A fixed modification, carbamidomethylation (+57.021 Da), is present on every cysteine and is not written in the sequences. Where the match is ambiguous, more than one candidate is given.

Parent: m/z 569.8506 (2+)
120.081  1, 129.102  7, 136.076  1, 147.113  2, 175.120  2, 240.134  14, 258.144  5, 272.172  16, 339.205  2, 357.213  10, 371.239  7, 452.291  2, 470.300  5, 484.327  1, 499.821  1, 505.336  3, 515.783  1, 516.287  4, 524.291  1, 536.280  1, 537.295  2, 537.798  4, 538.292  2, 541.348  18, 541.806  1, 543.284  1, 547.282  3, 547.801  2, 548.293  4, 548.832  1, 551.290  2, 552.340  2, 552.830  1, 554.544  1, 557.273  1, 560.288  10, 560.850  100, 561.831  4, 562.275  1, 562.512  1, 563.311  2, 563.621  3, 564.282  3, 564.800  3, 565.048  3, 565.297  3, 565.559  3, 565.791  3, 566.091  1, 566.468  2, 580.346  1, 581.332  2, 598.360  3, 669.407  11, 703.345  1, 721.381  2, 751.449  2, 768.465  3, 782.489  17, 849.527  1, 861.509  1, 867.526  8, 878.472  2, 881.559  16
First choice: EKVLQGLVPR (very high)
Modified residues: none
Calculated monoisotopic mass: 1137.6870 Da
Neutral mass: 1137.687 Da
Order not shown by the fragments: none
Peak labels:
ion	m/z
precursor-18^2	560.850
y5	541.348
y7	782.489
y8	881.559
y2	272.172
b2-18	240.134
y6	669.407
b3	357.213
b8	867.526
y3	371.239
b4	470.300
b2	258.144
y9^2	505.336
b5	598.360
b7	768.465
b4-18	452.291
b3-18	339.205
b5-17	581.332
b7-17	751.449
y1	175.120
b5-18	580.346
b8-18	849.527
y4	484.327

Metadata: Recorded for this sample: run type: standard. The method of fragmentation was HCD. Sample: chemically synthesised peptides.